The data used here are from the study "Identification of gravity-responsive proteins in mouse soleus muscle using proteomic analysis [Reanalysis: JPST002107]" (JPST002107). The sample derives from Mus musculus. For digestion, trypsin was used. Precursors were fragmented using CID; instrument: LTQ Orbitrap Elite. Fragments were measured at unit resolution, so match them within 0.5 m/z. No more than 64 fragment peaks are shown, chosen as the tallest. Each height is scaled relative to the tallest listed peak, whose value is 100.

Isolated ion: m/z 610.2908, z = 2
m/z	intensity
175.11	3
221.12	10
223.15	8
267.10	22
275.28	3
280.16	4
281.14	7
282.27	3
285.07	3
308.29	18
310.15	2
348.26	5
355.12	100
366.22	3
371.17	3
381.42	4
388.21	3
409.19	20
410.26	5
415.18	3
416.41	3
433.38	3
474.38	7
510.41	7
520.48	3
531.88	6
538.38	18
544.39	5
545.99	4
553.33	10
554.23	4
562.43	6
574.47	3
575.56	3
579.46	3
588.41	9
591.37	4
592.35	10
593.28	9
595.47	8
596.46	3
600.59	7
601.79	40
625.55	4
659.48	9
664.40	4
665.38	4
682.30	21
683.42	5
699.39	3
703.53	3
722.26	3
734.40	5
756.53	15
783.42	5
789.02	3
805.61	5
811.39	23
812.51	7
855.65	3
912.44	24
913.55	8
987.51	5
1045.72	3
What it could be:
1. [Carbamidomethyl]-LHTESGEFSR (0.45)
2. LH[Carbamidomethyl]TESGEFSR (0.30)
Labelled peaks for the leading candidate: [(175.11, "y1"), (595.47, "y5"), (912.44, "y8"), (308.29, "b2"), (280.16, "a2"), (510.41, "a4"), (783.42, "a7"), (409.19, "y3 or b3"), (538.38, "y4 or b4"), (682.30, "y6 or b6"), (811.39, "y7 or b7"), (596.46, "y5 iso1"), (913.55, "y8 iso1")]